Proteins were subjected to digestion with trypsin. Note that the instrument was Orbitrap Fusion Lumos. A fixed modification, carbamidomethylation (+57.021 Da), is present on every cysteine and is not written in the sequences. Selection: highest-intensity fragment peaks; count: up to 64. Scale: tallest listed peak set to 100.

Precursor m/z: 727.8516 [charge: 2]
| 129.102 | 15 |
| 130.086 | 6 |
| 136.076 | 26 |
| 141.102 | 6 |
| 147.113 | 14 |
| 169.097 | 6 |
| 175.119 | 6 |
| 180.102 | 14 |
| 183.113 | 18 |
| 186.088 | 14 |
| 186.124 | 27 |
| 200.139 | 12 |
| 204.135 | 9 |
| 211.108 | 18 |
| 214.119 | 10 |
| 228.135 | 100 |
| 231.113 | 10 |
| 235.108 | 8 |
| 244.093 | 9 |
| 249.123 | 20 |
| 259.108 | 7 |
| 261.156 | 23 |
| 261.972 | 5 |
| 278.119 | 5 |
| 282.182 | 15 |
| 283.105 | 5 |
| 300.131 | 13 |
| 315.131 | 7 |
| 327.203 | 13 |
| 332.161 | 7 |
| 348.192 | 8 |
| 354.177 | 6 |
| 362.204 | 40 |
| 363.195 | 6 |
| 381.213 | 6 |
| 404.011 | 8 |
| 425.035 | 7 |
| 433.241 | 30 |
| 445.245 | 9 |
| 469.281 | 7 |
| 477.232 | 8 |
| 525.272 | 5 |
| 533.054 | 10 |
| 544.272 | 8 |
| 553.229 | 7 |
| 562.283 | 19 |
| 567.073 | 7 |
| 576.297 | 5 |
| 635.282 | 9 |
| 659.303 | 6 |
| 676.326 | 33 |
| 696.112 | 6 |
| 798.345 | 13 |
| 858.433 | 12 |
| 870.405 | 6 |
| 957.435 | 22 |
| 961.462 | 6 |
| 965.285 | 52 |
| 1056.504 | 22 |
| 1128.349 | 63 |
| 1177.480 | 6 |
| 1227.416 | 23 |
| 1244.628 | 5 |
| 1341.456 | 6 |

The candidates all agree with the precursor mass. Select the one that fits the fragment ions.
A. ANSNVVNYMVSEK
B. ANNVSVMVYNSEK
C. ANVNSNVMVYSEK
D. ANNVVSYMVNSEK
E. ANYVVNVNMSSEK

ANNVVSYMVNSEK, candidate D.

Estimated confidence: 99%
Fragment assignments:
ion	m/z
y1-H2O	129.102
y1-NH3	130.086
immonium Y	136.076
y1	147.113
b2	186.088
b3-NH3	283.105
b3	300.131
y6²⁺	354.177
y4	477.232
y5	576.297
y7	870.405
y8	957.435
y9	1056.504